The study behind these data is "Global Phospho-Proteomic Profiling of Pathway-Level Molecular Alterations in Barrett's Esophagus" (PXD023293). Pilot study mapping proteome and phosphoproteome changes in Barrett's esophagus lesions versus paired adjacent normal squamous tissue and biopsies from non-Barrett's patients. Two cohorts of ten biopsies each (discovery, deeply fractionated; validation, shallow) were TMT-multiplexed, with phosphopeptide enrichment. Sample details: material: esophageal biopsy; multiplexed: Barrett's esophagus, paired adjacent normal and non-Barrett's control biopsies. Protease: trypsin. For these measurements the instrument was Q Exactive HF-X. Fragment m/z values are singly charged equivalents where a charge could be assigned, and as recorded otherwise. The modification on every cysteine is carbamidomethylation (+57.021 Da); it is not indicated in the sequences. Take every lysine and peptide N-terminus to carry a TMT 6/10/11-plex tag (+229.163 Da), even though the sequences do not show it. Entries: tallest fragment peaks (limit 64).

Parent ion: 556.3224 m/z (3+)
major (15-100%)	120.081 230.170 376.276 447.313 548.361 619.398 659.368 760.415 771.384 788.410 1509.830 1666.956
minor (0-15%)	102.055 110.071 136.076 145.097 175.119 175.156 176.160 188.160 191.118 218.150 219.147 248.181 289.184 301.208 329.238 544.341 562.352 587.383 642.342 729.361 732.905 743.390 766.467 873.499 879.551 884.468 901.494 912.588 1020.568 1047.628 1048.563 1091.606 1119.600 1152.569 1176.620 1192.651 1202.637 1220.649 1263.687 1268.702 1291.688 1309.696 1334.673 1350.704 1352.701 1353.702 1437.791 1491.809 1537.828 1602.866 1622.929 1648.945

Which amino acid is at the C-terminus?
The residue is lysine (K).

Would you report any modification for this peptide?
No, none.

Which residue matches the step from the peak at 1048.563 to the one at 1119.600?
The residue matching the gap of 71.037 is alanine (A), residue mass 71.037.

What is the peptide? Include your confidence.
ASRDEIFATAK
Certainty: 0.99

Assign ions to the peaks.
{"y1": 376.276, "y2": 447.313, "y3": 548.361, "y4": 619.398, "y5": 766.467, "y6": 879.551, "b1": 301.208, "b3": 544.341, "b4": 659.368, "b5": 788.410, "b6": 901.494, "b7": 1048.563, "b8": 1119.600, "b9": 1220.649, "b10": 1291.688, "b4-NH3": 642.342, "b5-NH3": 771.384, "b6-NH3": 884.468, "b9-H2O": 1202.637, "a5": 760.415, "a6": 873.499, "a7": 1020.568, "a8": 1091.606, "a9": 1192.651, "a10": 1263.687, "precursor": 1666.956, "imm. E": 102.055, "imm. F": 120.081, "whole tag": 230.170}

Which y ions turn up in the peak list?
y1, y2, y3, y4, y5 and y6.

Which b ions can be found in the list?
b1, b3, b4, b5, b6, b7, b8, b9 and b10.

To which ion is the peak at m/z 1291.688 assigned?
It is b10 at m/z 1291.688: the first 10 residues (ASRDEIFATA), charge 1+.

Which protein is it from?
Myosin-11 (MYH11, P35749), residues 1666 to 1676.